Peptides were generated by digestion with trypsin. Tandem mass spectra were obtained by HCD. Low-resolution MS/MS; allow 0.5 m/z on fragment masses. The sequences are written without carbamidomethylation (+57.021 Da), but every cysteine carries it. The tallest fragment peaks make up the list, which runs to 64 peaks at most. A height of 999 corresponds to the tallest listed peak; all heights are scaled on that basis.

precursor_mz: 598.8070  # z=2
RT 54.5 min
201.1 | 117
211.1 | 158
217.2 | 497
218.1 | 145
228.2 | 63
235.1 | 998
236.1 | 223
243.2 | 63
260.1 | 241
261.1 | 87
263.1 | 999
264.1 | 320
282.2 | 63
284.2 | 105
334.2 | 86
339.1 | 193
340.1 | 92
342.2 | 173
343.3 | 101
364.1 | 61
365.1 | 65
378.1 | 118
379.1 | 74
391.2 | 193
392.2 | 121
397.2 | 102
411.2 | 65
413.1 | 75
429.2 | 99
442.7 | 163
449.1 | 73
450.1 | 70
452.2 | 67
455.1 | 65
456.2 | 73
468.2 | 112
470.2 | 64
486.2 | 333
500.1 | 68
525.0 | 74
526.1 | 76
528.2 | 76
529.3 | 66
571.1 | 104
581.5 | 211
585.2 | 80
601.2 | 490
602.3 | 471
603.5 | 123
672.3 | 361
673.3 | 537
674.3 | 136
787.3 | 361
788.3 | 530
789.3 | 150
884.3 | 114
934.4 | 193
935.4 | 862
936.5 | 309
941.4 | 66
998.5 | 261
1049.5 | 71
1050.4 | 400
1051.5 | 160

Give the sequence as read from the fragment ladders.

With a charge of 2+, the precursor at m/z 598.8070 amounts to 1195.599 Da as a neutral molecule.

y series, read from the C-terminus, starting from water plus a proton (19.018):
y2 260.1: +241.1 = a gap that may be K/Q + L/I (this step gives no order)
y3 391.2: +131.1 = M
y5 601.2: +210.0 = a gap that may be L/I + P (this step gives no order)
y6 672.3: +71.1 = A
y7 787.3: +115.0 = D
y8 934.4: +147.1 = F
y9 1049.5: +115.1 = D
Interval from the last y ion to the full peptide (MH+): 147.1 = F

b-ion ladder, read starting at the N-terminus, from a single proton (1.007):
b2 263.1: +262.1 = a gap that may be D + F, or D + M(+15.99), or M + M, or V + Y (this step gives no order)
b4 525.0: +261.9 = a gap that may be D + F, or D + M(+15.99), or M + M, or V + Y (this step gives no order)
b? 1050.4: +525.4 = an open gap
Taking water and the last b ion from MH+ leaves 128.2 = K/Q

Joining the ladders at b 1050.4 and y 260.1: 112.9 = L/I

These steps get as far as FDFDA[210.0]ML(K/Q), leaving the gaps open. L = Leu or Ile.

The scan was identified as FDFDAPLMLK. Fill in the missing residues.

210.0 = PL (calculated 210.137)
Its calculated mass is 1195.595 Da, and the precursor gives 1195.599.

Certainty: secure
Marked peaks:
ion	m/z
y2	260.1
y3	391.2
y5	601.2
y6	672.3
y7	787.3
y8	934.4
y8 2+	468.2
y9	1049.5
b2	263.1
b4	525.0
b9	1050.4
y2-NH3	243.2
y4-H2O	486.2
b7-H2O	788.3
a2	235.1
b7-H2O 13C	789.3
b9 13C	1051.5